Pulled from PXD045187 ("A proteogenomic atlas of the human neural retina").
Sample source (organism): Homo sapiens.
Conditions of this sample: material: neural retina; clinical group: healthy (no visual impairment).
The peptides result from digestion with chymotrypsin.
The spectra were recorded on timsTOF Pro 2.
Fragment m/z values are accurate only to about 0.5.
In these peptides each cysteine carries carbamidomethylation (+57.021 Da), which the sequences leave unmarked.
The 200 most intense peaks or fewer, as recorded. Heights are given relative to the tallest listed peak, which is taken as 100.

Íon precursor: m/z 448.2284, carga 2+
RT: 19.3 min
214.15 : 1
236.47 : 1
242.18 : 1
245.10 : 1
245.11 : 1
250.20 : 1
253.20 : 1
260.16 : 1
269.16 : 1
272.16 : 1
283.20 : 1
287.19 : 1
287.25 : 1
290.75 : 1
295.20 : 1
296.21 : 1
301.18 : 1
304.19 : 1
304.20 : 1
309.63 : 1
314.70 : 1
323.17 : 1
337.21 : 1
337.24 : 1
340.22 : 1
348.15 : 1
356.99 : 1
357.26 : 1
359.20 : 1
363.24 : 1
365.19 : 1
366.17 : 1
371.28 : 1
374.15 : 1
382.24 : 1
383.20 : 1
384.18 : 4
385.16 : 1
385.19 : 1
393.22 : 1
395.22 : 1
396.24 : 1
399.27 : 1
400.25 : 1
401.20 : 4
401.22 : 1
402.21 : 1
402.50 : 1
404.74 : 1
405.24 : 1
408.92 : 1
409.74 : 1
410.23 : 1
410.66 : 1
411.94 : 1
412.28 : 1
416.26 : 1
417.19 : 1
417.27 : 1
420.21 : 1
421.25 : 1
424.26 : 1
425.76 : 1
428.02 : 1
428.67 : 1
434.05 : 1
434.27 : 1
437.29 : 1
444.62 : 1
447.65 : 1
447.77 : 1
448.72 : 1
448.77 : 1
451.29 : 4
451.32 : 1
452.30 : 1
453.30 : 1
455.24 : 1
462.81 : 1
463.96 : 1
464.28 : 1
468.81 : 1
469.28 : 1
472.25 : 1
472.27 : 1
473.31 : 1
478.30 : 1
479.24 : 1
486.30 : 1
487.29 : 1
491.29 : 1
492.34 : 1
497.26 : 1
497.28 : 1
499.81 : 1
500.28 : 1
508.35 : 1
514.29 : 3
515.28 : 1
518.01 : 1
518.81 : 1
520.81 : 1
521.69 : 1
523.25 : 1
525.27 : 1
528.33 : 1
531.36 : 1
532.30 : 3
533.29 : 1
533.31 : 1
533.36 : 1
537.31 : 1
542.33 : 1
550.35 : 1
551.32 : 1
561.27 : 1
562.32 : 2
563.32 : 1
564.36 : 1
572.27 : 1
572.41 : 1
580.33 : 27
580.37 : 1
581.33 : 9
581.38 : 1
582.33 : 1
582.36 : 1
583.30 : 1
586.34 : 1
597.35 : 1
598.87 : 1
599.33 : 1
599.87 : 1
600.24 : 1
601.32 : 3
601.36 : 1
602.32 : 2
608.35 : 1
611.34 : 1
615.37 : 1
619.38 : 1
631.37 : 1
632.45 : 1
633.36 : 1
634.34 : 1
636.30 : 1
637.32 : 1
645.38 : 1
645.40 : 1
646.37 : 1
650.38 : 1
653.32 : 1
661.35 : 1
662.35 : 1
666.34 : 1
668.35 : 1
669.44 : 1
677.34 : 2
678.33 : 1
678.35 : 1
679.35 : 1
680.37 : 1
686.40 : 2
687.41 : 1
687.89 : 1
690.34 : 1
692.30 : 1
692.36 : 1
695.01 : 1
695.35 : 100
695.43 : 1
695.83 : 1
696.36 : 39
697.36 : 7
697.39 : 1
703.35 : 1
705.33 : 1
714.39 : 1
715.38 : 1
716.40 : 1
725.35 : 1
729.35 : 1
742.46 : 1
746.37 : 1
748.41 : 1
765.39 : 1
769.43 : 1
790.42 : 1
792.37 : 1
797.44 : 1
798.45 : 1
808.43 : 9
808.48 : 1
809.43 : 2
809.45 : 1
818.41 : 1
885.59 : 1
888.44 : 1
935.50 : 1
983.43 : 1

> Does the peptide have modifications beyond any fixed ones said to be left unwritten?
No, there is none to report.

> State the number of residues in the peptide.
Its length is 7 residues.

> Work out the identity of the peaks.
- 451.29: y3
- 580.33: y4
- 601.32: b5
- 695.35: y5
- 808.43: y6

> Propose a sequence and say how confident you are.
1) SLDERIY	secure

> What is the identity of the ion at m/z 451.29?
That peak, m/z 451.29, is y3: the last 3 residues (RIY), charge 1+.

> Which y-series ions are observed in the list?
y3, y4, y5 and y6.

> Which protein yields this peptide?
U6 snRNA-associated Sm-like protein LSm3 (LSM3, P62310), residues 24 to 30.

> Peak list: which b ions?
b5.